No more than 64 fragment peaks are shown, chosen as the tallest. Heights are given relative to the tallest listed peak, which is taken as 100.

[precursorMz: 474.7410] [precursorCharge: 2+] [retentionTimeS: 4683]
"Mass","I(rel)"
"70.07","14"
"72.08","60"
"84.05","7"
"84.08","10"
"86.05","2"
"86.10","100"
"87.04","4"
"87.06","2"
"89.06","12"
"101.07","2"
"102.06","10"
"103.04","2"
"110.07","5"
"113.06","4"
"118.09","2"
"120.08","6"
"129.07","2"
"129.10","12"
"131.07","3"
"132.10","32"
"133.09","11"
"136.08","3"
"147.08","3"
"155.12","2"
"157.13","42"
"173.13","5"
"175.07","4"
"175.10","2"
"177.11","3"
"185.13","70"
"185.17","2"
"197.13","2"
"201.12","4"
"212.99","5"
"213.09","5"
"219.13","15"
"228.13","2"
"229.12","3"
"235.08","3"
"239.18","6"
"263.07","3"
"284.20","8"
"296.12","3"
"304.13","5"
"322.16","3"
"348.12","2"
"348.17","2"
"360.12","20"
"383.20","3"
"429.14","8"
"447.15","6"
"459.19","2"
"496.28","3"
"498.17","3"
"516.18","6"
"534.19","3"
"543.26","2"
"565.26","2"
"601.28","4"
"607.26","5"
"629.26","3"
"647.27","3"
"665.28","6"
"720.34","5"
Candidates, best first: {"LAVPDM[Oxidation]SSL": "very high, 99%"}
Modified residues: oxidation on M6 | Precursor error: +4.3 ppm | Matched intensity: 70% | Backbone bonds with an ion: 5 of 8 | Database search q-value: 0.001 | Order not fixed by the main ion series: L1-A2, P4-D5, M6-S7
Fragment matches:
  86.10 imm. L/I
  185.13 b2
  72.08 imm. V
  157.13 a2
  132.10 y1
  360.12 internal PDM[Oxidation]
  219.13 y2
  70.07 imm. P
  284.20 b3
  447.15 internal PDM[Oxidation]S
  665.28 y6
  213.09 internal PD
  175.07 internal SS
  601.28 y6-64
  201.12 y2-18
  147.08 internal SS-28
  496.28 b5
  263.07 internal DM[Oxidation]
  235.08 internal M[Oxidation]S
  647.27 y6-18
  534.19 internal PDM[Oxidation]SS
  459.19 internal VPDM[Oxidation]
  197.13 internal VP

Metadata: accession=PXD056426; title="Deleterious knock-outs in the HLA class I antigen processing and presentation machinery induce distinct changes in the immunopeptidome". Sample species: Homo sapiens. Conditions of this sample: strain: HAP1; material: cultured cells; extract: HLA class I immunopeptides (W6/32 immunoprecipitation). No digest: the peptides were measured without adding a protease. Peptides were fragmented with HCD and the spectra were recorded on Q Exactive HF.